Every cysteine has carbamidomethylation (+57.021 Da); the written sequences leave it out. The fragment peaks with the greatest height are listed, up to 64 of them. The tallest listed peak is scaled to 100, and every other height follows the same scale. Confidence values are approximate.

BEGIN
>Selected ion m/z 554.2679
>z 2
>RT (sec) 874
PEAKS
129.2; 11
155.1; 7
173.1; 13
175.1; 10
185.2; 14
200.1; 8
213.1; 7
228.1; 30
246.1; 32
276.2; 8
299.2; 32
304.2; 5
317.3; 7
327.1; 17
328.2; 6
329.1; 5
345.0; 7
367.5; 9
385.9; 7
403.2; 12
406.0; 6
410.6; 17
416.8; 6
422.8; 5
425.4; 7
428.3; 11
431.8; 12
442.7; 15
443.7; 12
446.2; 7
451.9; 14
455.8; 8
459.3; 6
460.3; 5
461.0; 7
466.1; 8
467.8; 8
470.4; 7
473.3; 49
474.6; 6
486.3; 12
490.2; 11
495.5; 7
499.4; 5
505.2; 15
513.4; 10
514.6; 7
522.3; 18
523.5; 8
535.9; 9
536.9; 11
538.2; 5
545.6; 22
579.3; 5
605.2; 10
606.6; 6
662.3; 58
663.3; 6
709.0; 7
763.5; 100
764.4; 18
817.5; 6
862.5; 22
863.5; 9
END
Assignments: y1 at 175.1, b3-H2O at 228.1, b3 at 246.1, y2 at 304.2, a4 at 317.3, b4-H2O at 327.1, b4 at 345.0, y3 at 403.2, b5-H2O at 428.3, y8(2+) at 431.8, b5 at 446.2, y9-H2O(2+) at 473.3, y5 at 605.2, y6 at 662.3, y6 iso1 at 663.3, y7 at 763.5, y7 iso1 at 764.4, y8 at 862.5, y8 iso1 at 863.5
Best candidate: SGTVTGSDVER
Estimated confidence: 99%
Other candidates: n/a
Modified residues: none | Precursor mass error: +0.8 ppm | Cleavages seen: 7 of 10 | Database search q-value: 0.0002 | Stretches of unproven order: S1-T3, S7-D8

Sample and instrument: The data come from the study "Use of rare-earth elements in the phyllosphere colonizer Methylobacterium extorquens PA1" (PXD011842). The sample under study is from Methylorubrum extorquens PA1. Experimental condition: strain: PA1; material: bacterial cells. Peptides were generated by digestion with trypsin. Fragmentation was carried out by HCD, with Orbitrap Fusion as the instrument. Fragment masses are of low resolution, good to about 0.5 m/z.